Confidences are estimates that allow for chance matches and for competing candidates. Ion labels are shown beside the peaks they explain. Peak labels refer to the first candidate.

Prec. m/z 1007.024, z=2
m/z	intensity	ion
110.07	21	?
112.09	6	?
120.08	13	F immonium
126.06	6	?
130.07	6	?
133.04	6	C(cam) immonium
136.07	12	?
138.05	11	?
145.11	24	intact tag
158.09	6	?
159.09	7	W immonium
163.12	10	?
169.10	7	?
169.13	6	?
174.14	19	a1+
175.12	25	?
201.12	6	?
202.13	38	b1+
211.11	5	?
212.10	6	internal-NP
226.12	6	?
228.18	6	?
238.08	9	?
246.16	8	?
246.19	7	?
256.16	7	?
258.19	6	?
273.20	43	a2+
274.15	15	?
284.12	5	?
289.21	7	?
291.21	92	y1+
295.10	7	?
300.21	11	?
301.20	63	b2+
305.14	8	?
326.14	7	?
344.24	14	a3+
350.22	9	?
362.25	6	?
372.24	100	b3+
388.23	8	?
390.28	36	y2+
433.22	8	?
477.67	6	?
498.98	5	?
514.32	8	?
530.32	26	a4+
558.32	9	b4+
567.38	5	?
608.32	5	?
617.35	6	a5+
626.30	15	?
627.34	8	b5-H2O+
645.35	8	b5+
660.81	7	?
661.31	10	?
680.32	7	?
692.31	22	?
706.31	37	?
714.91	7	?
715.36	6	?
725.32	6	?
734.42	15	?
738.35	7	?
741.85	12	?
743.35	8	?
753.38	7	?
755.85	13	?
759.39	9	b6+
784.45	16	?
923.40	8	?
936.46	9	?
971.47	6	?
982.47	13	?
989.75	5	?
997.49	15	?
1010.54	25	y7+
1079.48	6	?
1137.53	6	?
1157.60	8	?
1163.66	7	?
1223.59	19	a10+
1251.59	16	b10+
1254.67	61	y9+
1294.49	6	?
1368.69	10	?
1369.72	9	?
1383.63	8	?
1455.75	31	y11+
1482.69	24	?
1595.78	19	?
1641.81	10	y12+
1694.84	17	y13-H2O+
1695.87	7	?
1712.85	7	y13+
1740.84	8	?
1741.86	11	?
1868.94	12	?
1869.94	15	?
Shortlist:
1. [iTRAQ4plex]-GVAWSNPFPEC[Carbamidomethyl]VIVK[iTRAQ4plex] with a sodium ion in place of a proton (+21.982 Da) (unlocalised) - 90%

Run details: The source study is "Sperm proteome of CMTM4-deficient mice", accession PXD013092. Source organism: Mus musculus. Experimental condition: material: sperm; itraq mix: Cmtm4 knockout and wild type. Digestion protease: trypsin. The instrument in this experiment was Q Exactive.